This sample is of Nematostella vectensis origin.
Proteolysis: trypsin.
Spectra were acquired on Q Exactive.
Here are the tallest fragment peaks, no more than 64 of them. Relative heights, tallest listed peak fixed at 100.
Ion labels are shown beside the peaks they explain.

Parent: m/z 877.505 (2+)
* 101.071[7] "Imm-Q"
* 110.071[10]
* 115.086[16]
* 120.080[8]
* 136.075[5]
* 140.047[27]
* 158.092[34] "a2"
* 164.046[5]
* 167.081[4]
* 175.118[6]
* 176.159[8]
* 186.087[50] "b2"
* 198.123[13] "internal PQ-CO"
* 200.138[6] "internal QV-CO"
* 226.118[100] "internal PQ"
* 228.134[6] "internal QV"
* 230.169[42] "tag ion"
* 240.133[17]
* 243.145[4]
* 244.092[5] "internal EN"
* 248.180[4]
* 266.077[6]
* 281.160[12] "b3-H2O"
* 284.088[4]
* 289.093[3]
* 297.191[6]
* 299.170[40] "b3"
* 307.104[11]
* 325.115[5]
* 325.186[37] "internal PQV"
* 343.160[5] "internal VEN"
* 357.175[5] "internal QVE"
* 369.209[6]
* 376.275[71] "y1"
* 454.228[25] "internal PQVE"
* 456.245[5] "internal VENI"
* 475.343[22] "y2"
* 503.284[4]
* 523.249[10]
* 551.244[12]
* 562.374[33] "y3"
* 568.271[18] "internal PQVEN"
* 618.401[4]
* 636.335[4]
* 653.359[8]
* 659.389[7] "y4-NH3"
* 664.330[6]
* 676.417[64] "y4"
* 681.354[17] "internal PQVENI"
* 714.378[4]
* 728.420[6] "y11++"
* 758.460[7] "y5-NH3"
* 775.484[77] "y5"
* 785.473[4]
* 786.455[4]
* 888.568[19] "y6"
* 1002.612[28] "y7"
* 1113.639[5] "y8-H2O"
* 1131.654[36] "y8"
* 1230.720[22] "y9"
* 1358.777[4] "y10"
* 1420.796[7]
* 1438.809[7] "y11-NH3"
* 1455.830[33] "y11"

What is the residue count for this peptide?
14 amino acid residues.

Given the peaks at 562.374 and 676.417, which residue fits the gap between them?
A gap of 114.043 fits asparagine (N), residue mass 114.043.

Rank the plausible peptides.
* NALPQVENIVNSVK(tmt) | secure

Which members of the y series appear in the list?
y1, y2, y3, y4, y5, y6, y7, y8, y9, y10 and y11.

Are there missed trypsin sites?
Missed cleavages: none.

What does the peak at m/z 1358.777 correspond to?
The identity of the m/z 1358.777 peak is y10: the last 10 residues (QVENIVNSVK), charge 1+.

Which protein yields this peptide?
Pyruvate dehydrogenase E1 component subunit beta (NEMVEDRAFT_v1g236978, A7S6S9), residues 345 to 358.